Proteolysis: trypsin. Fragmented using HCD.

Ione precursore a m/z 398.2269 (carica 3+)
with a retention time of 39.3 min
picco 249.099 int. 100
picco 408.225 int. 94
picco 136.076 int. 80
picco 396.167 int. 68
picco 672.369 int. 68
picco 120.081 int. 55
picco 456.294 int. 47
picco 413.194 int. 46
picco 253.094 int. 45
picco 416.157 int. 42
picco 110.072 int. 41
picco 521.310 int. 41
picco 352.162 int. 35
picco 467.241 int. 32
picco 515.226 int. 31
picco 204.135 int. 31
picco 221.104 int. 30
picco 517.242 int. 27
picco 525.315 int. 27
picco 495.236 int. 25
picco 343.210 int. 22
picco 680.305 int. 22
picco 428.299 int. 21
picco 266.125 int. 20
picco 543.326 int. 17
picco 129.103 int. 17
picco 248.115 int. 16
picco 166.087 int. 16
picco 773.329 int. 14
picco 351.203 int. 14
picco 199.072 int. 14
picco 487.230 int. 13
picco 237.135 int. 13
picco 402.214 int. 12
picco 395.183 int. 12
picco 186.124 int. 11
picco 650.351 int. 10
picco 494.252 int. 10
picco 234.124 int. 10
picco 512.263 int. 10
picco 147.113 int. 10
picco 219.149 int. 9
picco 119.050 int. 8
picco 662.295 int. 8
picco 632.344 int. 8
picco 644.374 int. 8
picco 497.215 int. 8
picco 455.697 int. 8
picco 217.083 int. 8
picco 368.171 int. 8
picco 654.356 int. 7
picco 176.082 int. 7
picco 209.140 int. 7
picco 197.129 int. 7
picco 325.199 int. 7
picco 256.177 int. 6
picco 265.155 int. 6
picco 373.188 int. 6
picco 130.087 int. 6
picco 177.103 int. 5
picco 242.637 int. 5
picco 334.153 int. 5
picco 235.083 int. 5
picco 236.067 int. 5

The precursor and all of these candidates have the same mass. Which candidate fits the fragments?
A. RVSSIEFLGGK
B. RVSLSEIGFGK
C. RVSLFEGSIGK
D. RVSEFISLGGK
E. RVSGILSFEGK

Candidate B.

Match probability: 99%
Annotation: 120.081 [immonium F], 129.103 [y1-H2O], 130.087 [y1-NH3], 147.113 [y1], 186.124 [y2-H2O], 204.135 [y2], 256.177 [b2], 325.199 [b3-H2O], 343.210 [b3], 351.203 [y3], 408.225 [y4], 428.299 [a4], 456.294 [b4], 521.310 [y5], 525.315 [b5-H2O], 543.326 [b5], 632.344 [y6-H2O], 644.374 [a6], 650.351 [y6], 654.356 [b6-H2O], 672.369 [b6]